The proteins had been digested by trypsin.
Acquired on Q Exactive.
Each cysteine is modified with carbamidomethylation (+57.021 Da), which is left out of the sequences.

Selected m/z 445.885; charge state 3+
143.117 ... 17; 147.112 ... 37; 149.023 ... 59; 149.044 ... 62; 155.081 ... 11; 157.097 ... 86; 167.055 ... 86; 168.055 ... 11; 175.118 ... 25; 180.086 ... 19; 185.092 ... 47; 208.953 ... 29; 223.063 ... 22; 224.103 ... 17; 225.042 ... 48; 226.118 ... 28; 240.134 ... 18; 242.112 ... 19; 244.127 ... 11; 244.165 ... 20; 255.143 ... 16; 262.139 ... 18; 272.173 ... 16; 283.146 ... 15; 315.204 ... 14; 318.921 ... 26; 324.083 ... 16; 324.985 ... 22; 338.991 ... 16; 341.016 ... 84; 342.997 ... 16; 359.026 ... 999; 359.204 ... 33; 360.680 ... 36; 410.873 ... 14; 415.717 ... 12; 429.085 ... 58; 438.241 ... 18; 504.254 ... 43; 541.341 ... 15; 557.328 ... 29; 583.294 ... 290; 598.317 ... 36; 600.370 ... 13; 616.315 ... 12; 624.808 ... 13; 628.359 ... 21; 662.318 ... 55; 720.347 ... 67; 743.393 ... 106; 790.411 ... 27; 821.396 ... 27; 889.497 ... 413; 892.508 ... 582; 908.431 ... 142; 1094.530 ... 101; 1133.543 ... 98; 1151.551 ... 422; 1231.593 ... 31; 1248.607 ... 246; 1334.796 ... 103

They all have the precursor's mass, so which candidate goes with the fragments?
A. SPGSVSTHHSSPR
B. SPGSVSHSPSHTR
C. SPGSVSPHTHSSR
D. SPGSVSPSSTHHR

Answer: A, SPGSVSTHHSSPR. Matched b and y ions: 15 for A, 10 for B, 10 for C and 10 for D.

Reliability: 99%
Peak identities:
157.097,a2
175.118,y1
185.092,b2
224.103,b3-H2O
226.118,internal GSV-H2O
242.112,b3
244.127,internal GSV
255.143,y2-NH3
272.173,y2
283.146,y5-H2O^2
359.204,y3
360.680,y6^2
504.254,y9^2
583.294,y5
624.808,y12^2
720.347,y6
821.396,y7
908.431,y8
1094.530,y10
1133.543,y11-H2O
1151.551,y11
1248.607,y12